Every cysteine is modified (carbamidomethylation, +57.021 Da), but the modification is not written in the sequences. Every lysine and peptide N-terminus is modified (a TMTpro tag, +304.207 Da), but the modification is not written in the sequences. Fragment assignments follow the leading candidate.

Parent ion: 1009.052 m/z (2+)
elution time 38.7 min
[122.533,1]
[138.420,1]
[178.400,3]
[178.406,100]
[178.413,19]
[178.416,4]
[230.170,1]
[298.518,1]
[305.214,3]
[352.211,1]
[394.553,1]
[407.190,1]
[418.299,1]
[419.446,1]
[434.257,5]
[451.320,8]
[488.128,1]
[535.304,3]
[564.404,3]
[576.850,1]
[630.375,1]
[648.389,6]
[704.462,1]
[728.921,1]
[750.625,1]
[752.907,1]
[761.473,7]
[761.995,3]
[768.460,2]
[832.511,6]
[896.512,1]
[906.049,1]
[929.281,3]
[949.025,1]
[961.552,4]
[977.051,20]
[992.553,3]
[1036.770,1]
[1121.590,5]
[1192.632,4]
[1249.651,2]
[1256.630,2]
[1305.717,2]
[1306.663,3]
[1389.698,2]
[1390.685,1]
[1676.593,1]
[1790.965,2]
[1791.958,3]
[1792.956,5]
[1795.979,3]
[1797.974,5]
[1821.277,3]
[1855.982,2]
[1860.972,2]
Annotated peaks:
451.320,y1
564.404,y2
768.460,y4
896.512,y5
1256.630,y8
434.257,b1
535.304,b2
648.389,b3
761.473,b4
832.511,b5
961.552,b6
1121.590,b7
1249.651,b8
1306.663,b9
704.462,y4-CH4SO
992.553,y6-CH4SO
1192.632,y8-CH4SO
1305.717,y9-CH4SO
630.375,b3-H2O
1389.698,b10-CH4SO
977.051,precursor-CH4SO^2
305.214,tag ion
Best match: ETILAECQGM[Oxidation]IK (0.99)
Theoretical neutral mass: 2016.0881 Da; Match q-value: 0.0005; Source protein: Cullin-5 (CUL5, Q93034); Location: 275-286; Species: Homo sapiens; Observed mass: 2016.089 Da; Order not shown by the fragments: none

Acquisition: Sample source (organism): Homo sapiens. Recorded for this sample: strain: HCT116; material: cell lysate; extract: soluble fraction after 48-58 °C heat gradient; multiplexed treatments: water control, O-acetyl-ADP-ribose, ADP-ribose, nicotinamide, NAD, AMP (1 mM each). The digestion used trypsin. The spectra come from Orbitrap Fusion Lumos, and fragmentation was by HCD.